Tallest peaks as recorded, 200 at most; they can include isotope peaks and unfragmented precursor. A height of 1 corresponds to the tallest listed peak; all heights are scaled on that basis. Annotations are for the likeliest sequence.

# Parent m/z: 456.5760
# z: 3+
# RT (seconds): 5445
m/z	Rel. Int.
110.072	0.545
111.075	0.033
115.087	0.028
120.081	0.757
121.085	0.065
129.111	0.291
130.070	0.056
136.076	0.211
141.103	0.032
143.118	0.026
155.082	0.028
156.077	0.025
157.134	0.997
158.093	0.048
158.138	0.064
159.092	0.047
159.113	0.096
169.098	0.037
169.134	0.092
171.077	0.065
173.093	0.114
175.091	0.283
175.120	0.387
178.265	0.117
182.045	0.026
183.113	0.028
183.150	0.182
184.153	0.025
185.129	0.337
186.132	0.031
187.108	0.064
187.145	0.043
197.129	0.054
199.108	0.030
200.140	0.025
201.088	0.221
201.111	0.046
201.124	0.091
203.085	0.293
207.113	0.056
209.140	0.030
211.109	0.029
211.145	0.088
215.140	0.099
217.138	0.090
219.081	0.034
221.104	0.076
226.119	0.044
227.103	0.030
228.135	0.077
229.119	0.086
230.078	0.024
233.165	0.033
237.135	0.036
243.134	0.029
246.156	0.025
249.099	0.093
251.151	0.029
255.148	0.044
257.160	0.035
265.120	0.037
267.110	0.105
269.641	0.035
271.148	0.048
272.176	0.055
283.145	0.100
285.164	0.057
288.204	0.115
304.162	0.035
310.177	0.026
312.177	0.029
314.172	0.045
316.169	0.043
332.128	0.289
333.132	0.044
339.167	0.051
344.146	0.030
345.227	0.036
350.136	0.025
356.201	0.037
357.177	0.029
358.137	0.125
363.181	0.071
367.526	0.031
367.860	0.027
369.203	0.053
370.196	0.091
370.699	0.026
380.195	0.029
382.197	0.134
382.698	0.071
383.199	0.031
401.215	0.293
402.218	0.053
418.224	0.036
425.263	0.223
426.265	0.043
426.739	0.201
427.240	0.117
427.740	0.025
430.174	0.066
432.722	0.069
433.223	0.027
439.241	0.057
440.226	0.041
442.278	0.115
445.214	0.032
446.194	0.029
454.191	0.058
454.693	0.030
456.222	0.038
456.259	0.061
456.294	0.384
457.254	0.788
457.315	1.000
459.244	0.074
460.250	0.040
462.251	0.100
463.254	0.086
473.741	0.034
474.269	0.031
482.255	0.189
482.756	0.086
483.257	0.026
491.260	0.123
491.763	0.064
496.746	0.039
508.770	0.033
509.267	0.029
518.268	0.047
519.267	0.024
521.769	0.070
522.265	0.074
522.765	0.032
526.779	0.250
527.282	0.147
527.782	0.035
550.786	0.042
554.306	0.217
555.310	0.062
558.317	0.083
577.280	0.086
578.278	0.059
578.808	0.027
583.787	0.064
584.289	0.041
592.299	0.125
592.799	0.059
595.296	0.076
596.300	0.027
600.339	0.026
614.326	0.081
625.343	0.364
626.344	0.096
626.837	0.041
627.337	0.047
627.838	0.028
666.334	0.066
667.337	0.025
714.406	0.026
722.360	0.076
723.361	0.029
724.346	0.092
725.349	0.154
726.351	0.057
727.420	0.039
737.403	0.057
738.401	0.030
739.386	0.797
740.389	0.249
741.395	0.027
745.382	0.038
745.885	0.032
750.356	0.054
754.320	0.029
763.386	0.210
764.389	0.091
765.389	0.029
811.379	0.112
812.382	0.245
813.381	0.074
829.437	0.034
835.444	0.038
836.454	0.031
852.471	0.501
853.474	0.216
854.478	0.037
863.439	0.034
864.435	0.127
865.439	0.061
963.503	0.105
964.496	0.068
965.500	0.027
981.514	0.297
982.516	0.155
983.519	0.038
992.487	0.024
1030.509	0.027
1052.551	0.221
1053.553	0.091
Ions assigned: y1 = 175.120; y2 = 288.204; y3 = 425.263; y4 = 554.306; y5 = 625.343; y6 = 739.386; y6^2+ = 370.196; y7 = 852.471; y7^2+ = 426.739; y8 = 981.514; y8^2+ = 491.260; y9 = 1052.551; y9^2+ = 526.779; y10^2+ = 592.299; b2 = 185.129; b3 = 316.169; y1-NH3 = 158.093; y6-NH3 = 722.360; y7-NH3 = 835.444; y7-NH3^2+ = 418.224; y8-H2O = 963.503; y8-H2O^2+ = 482.255; y9-NH3^2+ = 518.268; y10-NH3^2+ = 583.787; a2 = 157.134; internal AE-CO = 173.093; internal MA-CO = 175.091; internal LN-CO = 200.140; internal AE = 201.088; internal MA = 203.085; internal EL-CO = 215.140; internal LN = 228.135; internal EL = 243.134; internal EH-H2O = 249.099; internal HL = 251.151; internal EH = 267.110; internal AEL = 314.172; internal MAE = 332.128; internal ELN-H2O = 339.167; internal ELN = 357.177; internal EHL = 380.195; internal LMAE = 445.214; imm. H = 110.072; imm. H isotope = 111.075; a2 isotope = 158.138; b2 isotope = 186.132; internal MAE isotope = 333.132; y6^2+ isotope = 370.699; y3 isotope = 426.265; y7^2+ isotope = 427.240; y7^2+ 2nd isotope = 427.740; y8-H2O^2+ isotope = 482.756; y8-H2O^2+ 2nd isotope = 483.257; y8^2+ isotope = 491.763; y9^2+ isotope = 527.282; y9^2+ 2nd isotope = 527.782; y4 isotope = 555.310; y10-NH3^2+ isotope = 584.289; y10^2+ isotope = 592.799; y5 isotope = 626.344; y6-NH3 isotope = 723.361; y6 isotope = 740.389; y6 2nd isotope = 741.395; y7-NH3 isotope = 836.454; y7 isotope = 853.474; y7 2nd isotope = 854.478; y8 isotope = 982.516; y8 2nd isotope = 983.519; y9 isotope = 1053.553
Possible peptides:
- ALMAELNAEHLR, probability 99%
Share of listed intensity explained: 49%
Protein match: Adenylate cyclase protein (cyaG2, Q2K3W7)
Protein positions: 303-314
Taxon: Rhizobium etli
Neutral mass: 1366.706 Da
Probably co-isolated: VSFDVGMR/2 at m/z 455.73, with b2 = 187.108; y3 = 363.181; y4 = 462.251; y5 = 577.280; y6 = 724.346; y7 = 811.379

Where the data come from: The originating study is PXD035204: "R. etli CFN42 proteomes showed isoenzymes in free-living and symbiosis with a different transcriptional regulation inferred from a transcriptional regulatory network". Origin (species): Rhizobium etli CFN 42. Digestion protease: trypsin. Setup: LTQ, HCD.